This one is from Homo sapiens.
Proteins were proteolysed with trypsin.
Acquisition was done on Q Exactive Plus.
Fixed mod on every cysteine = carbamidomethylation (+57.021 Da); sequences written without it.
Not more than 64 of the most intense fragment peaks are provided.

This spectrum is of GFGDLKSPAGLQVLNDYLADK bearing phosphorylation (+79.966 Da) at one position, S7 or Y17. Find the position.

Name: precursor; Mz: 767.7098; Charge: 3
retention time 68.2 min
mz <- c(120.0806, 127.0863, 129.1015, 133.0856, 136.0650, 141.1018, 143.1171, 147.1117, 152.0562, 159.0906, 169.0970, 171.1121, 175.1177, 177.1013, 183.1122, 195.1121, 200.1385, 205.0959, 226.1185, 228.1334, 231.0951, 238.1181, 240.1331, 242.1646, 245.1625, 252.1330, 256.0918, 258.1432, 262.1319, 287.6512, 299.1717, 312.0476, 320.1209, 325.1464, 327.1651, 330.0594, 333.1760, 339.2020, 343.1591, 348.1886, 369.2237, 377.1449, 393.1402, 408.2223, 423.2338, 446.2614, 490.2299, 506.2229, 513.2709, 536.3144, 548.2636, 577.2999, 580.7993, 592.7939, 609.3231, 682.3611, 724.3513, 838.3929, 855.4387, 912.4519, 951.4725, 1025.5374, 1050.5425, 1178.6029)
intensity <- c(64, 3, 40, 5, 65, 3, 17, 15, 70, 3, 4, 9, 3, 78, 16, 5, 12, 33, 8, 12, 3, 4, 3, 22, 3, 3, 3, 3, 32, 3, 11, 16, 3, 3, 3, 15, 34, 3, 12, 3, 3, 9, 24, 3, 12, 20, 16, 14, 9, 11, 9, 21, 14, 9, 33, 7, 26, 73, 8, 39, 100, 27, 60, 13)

Ion evidence (y7+ at 838.3929, y8+ at 951.4725 and y9+ at 1050.5425) fits S7, not Y17. The site is S7: GFGDLKS(ph)PAGLQVLNDYLADK.

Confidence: 99%
Fragment annotation: y8+ (951.4725) | a2+ (177.1013) | y7+ (838.3929) | imm. F (120.0806) | y9+ (1050.5425) | y1-H2O+ (129.1015) | b10-H3PO4+ (912.4519) | y3+ (333.1760) | b2+ (205.0959) | y5+ (609.3231) | b11-H3PO4+ (1025.5374) | y6+ (724.3513) | internal NDY (393.1402) | b12-H3PO4++ (577.2999) | y4+ (446.2614) | internal GL-CO (143.1171) | b5+ (490.2299) | y1+ (147.1117) | y10-H2O++ (580.7993) | internal LNDY (506.2229) | y10+ (1178.6029) | internal QV (228.1334) | internal LND (343.1591) | internal QV-CO (200.1385) | internal GLQ (299.1717) | b4+ (377.1449) | b11-H3PO4++ (513.2709) | internal GL (171.1121) | internal PAG (226.1185) | b9-H3PO4+ (855.4387) | internal PA (169.0970) | internal PAGL (339.2020) | internal FGD (320.1209) | internal PA-CO (141.1018) | internal YLA (348.1886)